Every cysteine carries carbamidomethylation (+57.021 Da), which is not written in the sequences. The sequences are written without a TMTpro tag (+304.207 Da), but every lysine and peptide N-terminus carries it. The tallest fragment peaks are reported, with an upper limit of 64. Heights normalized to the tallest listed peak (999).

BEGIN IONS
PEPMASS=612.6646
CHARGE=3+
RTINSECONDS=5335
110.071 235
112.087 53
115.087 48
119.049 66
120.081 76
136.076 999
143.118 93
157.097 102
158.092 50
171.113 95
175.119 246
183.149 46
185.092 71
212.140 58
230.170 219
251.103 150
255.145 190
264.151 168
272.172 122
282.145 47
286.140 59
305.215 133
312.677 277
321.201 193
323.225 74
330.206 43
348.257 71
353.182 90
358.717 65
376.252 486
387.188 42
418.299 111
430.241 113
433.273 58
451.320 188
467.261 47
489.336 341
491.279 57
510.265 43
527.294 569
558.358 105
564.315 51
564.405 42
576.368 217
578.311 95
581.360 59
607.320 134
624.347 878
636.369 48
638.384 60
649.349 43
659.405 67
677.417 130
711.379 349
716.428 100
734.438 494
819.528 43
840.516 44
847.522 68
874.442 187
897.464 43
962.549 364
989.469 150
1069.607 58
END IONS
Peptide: ALSTGLDYSPPSAPR
P(correct): 0.99
Other candidates: none
Mods: only the fixed ones
Calculated mass: 1834.9750 Da
Bonds covered: 13 of 14
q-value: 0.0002
Protein match: Ataxin-1 (ATXN1, P54253)
Species: Homo sapiens
Neutral mass: 1834.972 Da
Order not shown by the fragments: S12-A13
Assigned peaks: [(112.087, "Imm-R-NH3"), (136.076, "Imm-Y"), (143.118, "GL-CO internal"), (157.097, "SP-CO internal"), (158.092, "y1-NH3"), (171.113, "GL internal"), (175.119, "y1"), (185.092, "SP internal"), (251.103, "YS internal"), (255.145, "y2-NH3"), (264.151, "y5(2+)"), (272.172, "y2"), (282.145, "SPP internal"), (286.140, "GLD internal"), (305.215, "tag ion"), (312.677, "y6(2+)"), (348.257, "a1"), (353.182, "PPSA internal"), (376.252, "b1"), (387.188, "TGLD internal"), (430.241, "y4"), (489.336, "b2"), (510.265, "y5-NH3"), (527.294, "y5"), (558.358, "b3-H2O"), (576.368, "b3"), (607.320, "y6-NH3"), (624.347, "y6"), (659.405, "b4-H2O"), (677.417, "b4"), (711.379, "y7"), (716.428, "b5-H2O"), (734.438, "b5"), (819.528, "a6"), (847.522, "b6"), (874.442, "y8"), (962.549, "b7"), (989.469, "y9")]

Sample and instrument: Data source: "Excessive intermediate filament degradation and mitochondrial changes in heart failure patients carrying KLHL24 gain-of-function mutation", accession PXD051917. Material from Homo sapiens was analysed. Proteins were digested with trypsin. The measurements used Orbitrap Exploris 480 as the mass spectrometer and HCD for fragmentation.